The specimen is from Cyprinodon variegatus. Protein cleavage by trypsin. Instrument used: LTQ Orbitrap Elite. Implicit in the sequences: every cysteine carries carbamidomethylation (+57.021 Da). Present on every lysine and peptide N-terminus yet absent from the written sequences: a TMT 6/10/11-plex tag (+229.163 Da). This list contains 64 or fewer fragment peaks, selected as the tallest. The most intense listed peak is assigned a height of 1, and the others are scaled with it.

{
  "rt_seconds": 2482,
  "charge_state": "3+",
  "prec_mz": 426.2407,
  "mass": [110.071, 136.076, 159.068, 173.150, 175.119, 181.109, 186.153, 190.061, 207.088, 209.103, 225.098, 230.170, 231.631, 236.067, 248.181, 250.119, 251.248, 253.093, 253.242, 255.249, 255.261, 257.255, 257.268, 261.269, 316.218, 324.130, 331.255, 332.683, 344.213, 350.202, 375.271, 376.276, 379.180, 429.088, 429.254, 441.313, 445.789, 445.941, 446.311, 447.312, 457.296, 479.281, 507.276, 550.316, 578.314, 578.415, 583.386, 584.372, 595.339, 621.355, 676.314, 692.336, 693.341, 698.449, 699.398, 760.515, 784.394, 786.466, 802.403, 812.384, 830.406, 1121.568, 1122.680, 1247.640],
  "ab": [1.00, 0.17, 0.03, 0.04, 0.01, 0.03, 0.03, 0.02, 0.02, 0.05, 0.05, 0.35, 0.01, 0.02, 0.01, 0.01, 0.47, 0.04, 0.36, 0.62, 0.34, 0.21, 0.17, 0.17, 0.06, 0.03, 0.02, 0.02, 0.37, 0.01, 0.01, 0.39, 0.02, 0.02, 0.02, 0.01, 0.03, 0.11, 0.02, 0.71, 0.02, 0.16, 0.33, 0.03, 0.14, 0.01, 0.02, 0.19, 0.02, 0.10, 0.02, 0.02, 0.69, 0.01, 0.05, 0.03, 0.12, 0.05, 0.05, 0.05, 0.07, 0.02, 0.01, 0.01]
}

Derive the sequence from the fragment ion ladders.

In neutral form, the 3+ precursor at m/z 426.2407 has a mass of 1275.700 Da.

The y-ion series, read from the C-terminus, with a start of 19.018 (water plus a proton):
y1 376.276: +357.258 = K(+229.16)
y2 447.312: +71.036 = A
y3 584.372: +137.060 = H
y4 699.398: +115.026 = D
Remainder from the last y ion to MH+: 577.31 = an unassigned stretch

b fragments, read from the N-terminus, starting with one proton (1.007):
b1 344.213: +343.206 = N with the terminal +229.16
b2 507.276: +163.063 = Y
b3 578.314: +71.038 = A
b4 693.341: +115.027 = D
b5 830.406: +137.065 = H
The whole peptide (MH+ - H2O) lies 428.29 above the last b ion, matching maybe A + K(+229.16); order not shown

The match is the peptide NYADHAK. Its calculated mass is 1275.698 Da.

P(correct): 0.99
Interpreted peaks: 376.276 y1, 447.312 y2, 584.372 y3, 699.398 y4, 350.202 y4(2+), 344.213 b1, 507.276 b2, 578.314 b3, 693.341 b4, 830.406 b5, 676.314 b4-NH3, 812.384 b5-H2O, 316.218 a1, 479.281 a2, 550.316 a3, 802.403 a5, 181.109 int HA-CO, 209.103 int HA, 225.098 int DH-CO, 253.093 int DH, 324.130 int ADH, 110.071 immonium H, 136.076 immonium Y, 230.170 intact tag